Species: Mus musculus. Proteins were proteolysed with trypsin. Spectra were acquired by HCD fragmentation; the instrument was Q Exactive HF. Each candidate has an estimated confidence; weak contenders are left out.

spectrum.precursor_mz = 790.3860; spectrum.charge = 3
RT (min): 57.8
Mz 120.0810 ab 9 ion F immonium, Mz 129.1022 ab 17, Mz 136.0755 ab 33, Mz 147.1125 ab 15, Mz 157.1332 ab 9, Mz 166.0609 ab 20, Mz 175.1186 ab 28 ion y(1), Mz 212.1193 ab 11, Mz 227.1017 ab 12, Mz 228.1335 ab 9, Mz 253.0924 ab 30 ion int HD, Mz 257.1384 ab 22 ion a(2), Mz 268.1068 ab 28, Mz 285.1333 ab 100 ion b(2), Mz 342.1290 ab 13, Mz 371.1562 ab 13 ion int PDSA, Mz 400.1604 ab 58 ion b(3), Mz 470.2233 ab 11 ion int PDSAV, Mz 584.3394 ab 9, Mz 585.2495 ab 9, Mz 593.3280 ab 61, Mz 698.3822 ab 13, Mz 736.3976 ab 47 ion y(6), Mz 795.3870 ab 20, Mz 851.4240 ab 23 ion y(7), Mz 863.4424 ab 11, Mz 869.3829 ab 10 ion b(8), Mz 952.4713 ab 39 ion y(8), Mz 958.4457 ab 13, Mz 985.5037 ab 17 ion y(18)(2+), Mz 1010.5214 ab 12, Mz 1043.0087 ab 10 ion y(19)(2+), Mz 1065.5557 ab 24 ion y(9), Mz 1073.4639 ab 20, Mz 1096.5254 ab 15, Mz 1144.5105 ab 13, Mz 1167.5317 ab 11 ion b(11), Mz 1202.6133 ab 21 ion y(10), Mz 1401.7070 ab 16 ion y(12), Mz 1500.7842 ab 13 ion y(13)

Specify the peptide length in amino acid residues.
21 amino acid residues.

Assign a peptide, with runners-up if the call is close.
1. FHDPDSAVVAQHLTN[+0.9840]TVFVDR: 99%